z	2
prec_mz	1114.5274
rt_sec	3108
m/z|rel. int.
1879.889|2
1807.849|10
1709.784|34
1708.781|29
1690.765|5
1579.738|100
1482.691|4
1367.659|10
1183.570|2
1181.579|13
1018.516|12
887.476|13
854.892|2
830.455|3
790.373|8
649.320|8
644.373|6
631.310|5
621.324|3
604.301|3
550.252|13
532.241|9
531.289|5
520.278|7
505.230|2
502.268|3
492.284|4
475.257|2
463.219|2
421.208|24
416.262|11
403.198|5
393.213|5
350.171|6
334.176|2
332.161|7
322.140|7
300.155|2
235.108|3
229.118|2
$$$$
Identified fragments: 416.262 y4+, 531.289 y5+ +D, 644.373 y6+ +L, 830.455 y7+ +W, 887.476 y8+ +G, 1018.516 y9+ +M, 1181.579 y10+ +Y, 1367.659 y11+ +W, 1482.691 y12+ +D, 1579.738 y13+ +P, 790.373 y13++, 1708.781 y14+ +Q(deam), 854.892 y14++, 1807.849 y15+ +V, 350.171 b3+ +VSY, 421.208 b4+ +A, 520.278 b5+ +V, 649.320 b6+ +Q(deam), 1690.765 y14-H2O+, 332.161 b3-H2O+, 403.198 b4-H2O+, 502.268 b5-H2O+, 631.310 b6-H2O+, 393.213 a4+, 492.284 a5+, 621.324 a6+, 229.118 internal VQ(deam), 235.108 internal YA, 300.155 internal AVQ(deam), 322.140 internal SYA, 334.176 internal YAV, 463.219 internal YAVQ(deam), 1709.784 y14+ isotope
Match: VSYAVQ(deam)PDWYMGWLDGALR
Chance of being right: 99%
Runners-up: none
Modified residues: deamidation on Q6
Formula: C104H146N24O29S
Error: -0.3 ppm
Explained intensity: 91%
Backbone bonds with an ion: 13 of 18
Species: Ferrimicrobium acidiphilum
Observed mass: 2227.040 Da

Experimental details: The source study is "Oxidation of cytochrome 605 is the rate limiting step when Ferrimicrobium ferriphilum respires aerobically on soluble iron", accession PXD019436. Organism of origin: Ferrimicrobium acidiphilum DSM 19497. Recorded for this sample: strain: DSM 19497; material: cells. Proteolysis: trypsin. Instrument: Orbitrap Fusion, HCD.